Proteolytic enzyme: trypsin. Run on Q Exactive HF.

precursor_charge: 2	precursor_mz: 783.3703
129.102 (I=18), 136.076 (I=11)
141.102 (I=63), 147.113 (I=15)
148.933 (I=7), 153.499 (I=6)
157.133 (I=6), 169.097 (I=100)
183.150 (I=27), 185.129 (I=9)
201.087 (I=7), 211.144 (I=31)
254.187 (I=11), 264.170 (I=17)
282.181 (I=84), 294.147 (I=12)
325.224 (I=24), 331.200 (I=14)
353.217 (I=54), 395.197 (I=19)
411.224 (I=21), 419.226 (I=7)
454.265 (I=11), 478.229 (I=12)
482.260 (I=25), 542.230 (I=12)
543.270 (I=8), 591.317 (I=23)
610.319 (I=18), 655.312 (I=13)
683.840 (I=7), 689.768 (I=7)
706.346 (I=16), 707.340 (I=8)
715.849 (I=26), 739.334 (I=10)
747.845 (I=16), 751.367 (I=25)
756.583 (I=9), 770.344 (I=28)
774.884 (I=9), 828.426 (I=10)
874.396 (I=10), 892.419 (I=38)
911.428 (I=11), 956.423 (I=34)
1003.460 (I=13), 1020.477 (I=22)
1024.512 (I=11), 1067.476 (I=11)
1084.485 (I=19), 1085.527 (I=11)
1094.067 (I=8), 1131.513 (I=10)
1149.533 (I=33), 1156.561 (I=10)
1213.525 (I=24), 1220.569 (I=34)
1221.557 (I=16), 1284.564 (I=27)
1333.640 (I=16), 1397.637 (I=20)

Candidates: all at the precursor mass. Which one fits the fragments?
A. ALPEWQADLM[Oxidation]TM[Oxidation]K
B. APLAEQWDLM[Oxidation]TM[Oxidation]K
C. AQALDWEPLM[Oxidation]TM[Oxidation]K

Pick B, APLAEQWDLM[Oxidation]TM[Oxidation]K.

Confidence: secure
Identified fragments: {"b2": 169.097, "b3": 282.181, "a2": 141.102, "b4": 353.217, "y7-CH4SO": 892.419, "y7": 956.423, "y10-CH4SO": 1220.569, "internal-PL": 211.144, "y6": 770.344, "y10": 1284.564, "internal-PL-CO": 183.150, "y12-CH4SO++": 715.849, "precursor-CH4SO++": 751.367, "b5": 482.260, "y9": 1213.525, "a4": 325.224, "y5-CH4SO": 591.317, "y8-CH4SO": 1020.477, "internal-PLAE": 411.224, "y11": 1397.637, "y8": 1084.485, "y3": 395.197, "y1-H2O": 129.102, "b6": 610.319, "b3-H2O": 264.170, "y11-CH4SO": 1333.640, "y6-CH4SO": 706.346, "y12++": 747.845, "y1": 147.113, "y3-CH4SO": 331.200, "y5": 655.312, "y4": 542.230, "y4-CH4SO": 478.229, "y2": 294.147, "b8": 911.428, "a5": 454.265, "b9": 1024.512, "a3": 254.187, "y12-NH3++": 739.334, "internal-LA": 185.129, "internal-AE": 201.087, "internal-LA-CO": 157.133}